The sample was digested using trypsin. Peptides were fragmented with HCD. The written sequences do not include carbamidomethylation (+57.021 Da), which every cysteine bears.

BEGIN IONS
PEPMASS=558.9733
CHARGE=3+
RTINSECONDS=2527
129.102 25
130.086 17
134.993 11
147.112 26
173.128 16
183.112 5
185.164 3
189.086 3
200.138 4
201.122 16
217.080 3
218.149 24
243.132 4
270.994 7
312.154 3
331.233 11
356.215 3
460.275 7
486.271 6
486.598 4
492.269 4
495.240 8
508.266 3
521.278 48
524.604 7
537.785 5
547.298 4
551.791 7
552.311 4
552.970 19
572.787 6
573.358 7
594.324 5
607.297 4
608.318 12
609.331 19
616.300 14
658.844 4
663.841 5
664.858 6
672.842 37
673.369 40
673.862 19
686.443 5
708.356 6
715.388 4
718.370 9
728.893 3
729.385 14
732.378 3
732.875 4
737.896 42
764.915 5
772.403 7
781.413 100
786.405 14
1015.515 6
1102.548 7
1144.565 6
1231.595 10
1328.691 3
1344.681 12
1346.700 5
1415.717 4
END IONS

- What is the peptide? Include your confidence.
    LSEKDRMELLEIAK (99%)

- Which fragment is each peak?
  129.102: y1-H2O+; 130.086: y1-NH3+; 147.112: y1+; 173.128: a2+; 183.112: b2-H2O+; 189.086: internal SE-CO; 200.138: y2-H2O+; 201.122: b2+; 217.080: internal SE; 218.149: y2+; 243.132: internal EL; 312.154: b3-H2O+; 331.233: y3+; 356.215: internal ELL; 460.275: y4+; 492.269: y12+++; 495.240: b8++; 521.278: y13+++; 552.970: prec-H2O+++; 573.358: y5+; 608.318: b10++; 609.331: y10++; 663.841: b11-H2O++; 664.858: y11-NH3++; 672.842: b11++; 686.443: y6+; 728.893: y12-H2O++; 729.385: b6+; 737.896: y12++; 772.403: y13-H2O++; 781.413: y13++; 1102.548: b9+; 1344.681: b11+